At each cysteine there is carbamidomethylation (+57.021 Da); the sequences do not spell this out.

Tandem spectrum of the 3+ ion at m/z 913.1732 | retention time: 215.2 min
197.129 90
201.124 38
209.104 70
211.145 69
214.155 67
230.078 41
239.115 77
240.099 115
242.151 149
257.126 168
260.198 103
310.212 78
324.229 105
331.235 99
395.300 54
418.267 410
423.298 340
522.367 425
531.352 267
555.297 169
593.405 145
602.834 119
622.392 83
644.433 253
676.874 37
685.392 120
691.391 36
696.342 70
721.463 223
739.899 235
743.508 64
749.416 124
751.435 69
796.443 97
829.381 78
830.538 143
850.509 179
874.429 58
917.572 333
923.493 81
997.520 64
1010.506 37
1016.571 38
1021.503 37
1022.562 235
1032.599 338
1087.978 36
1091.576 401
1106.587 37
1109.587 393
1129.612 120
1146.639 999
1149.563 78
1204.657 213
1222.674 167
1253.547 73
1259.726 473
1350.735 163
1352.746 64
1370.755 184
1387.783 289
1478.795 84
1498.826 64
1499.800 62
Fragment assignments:
- 197.13: b2
- 201.12: y4-17^2
- 211.15: internal PI
- 214.16: internal LQ-28
- 230.08: internal ND
- 242.15: internal LQ
- 257.13: internal QQ
- 260.20: y2
- 310.21: b3
- 324.23: internal PIL
- 331.24: y3
- 418.27: y4
- 423.30: b4
- 522.37: b5
- 531.35: y5
- 593.41: b6
- 622.39: internal PILVAQ
- 644.43: y6
- 685.39: y13-18^2
- 721.46: b7
- 743.51: y7
- 749.42: y14-18^2
- 830.54: y8
- 850.51: b8
- 917.57: y9
- 1022.56: b10
- 1032.60: y10
- 1091.58: b11-18
- 1109.59: b11
- 1129.61: y11-17
- 1146.64: y11
- 1204.66: b12-18
- 1222.67: b12
- 1259.73: y12
- 1350.74: b13
- 1370.76: y13-17
- 1387.78: y13
- 1478.80: b14
- 1498.83: y14-17
Ranked matches:
  VPILVAQEGDSLQQLNDSSVIISALK, probability 75%
  PVILVAQEGDSLQQLNDSSVIISALK, probability 25%
Two adjacent residues could be the other way round.
Measured neutral mass: 2736.498 Da

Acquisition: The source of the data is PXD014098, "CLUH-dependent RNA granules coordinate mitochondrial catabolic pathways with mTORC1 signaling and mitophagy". Taxonomy: Mus musculus. The sample: material: primary hepatocytes; genotype: liver-specific Cluh knockout. Cleaved with trypsin. Data were collected with HCD fragmentation on Q Exactive.